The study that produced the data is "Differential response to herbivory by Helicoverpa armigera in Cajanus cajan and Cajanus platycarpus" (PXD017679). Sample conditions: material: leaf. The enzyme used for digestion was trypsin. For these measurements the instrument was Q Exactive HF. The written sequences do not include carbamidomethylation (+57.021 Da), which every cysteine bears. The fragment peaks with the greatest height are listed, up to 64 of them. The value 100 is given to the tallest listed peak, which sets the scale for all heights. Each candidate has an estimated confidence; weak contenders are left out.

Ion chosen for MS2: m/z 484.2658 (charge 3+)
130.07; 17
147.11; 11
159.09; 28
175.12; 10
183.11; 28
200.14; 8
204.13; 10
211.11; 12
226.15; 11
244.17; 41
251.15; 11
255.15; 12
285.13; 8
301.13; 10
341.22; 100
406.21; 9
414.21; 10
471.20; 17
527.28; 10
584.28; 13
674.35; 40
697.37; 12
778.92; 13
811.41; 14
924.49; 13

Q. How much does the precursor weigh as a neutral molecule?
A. Evaluating 3 × (m/z − 1.00728) gives 1449.776 Da.

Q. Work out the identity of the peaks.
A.
* 147.11 = y1
* 159.09 = imm W
* 200.14 = a2
* 211.11 = b2-NH3
* 226.15 = y2-H2O
* 244.17 = y2
* 251.15 = internal LH
* 285.13 = internal HF
* 301.13 = internal NW
* 341.22 = y3
* 406.21 = y7^2
* 414.21 = b3
* 471.20 = internal HFGE
* 527.28 = y5
* 674.35 = y6
* 811.41 = y7
* 924.49 = y8

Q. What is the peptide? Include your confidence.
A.
  LNWLLHFGEPPK, probability 99%

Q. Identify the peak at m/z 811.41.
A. At m/z 811.41 the ion is y7, which denotes the last 7 residues (HFGEPPK), charge 1+.

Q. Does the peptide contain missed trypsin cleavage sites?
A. Count: 0.

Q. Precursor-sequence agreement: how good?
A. -0.9 ppm, based on a calculated m/z of 484.2662.